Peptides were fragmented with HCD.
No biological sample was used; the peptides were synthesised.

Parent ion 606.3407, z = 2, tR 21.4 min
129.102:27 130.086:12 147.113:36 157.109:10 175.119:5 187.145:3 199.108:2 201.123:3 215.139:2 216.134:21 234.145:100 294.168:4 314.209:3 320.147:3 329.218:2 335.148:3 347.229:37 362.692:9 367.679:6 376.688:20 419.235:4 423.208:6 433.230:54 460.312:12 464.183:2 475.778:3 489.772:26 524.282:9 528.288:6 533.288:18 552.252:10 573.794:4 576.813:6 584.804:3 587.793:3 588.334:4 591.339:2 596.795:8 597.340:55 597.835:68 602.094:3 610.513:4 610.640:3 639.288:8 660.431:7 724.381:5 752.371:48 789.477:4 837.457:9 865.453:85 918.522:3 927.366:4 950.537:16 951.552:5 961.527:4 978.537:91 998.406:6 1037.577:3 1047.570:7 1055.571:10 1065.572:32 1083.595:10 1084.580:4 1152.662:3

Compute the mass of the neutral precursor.
1210.667 Da; that is (m/z − 1.00728) times 2.

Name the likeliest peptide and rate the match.
RHEESILLSK
Confidence in the match: confident, 99%

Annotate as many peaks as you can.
{"129.102": "y1-H2O", "130.086": "y1-NH3", "147.113": "y1", "201.123": "SI internal", "216.134": "y2-H2O", "234.145": "y2", "294.168": "b2", "314.209": "SIL internal", "320.147": "b5++", "329.218": "y3-H2O", "347.229": "y3", "367.679": "b6-H2O++", "376.688": "b6++", "423.208": "b3", "433.230": "b7++", "460.312": "y4", "489.772": "b8++", "524.282": "b9-H2O++", "528.288": "y9++", "533.288": "b9++", "552.252": "b4", "597.340": "p-H2O++", "597.835": "p-NH3++", "639.288": "b5", "660.431": "y6", "752.371": "b6", "789.477": "y7", "837.457": "a7", "865.453": "b7", "918.522": "y8", "950.537": "a8", "978.537": "b8", "1037.577": "a9", "1047.570": "b9-H2O", "1055.571": "y9", "1065.572": "b9"}

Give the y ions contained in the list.
y1, y2, y3, y4, y6, y7, y8 and y9.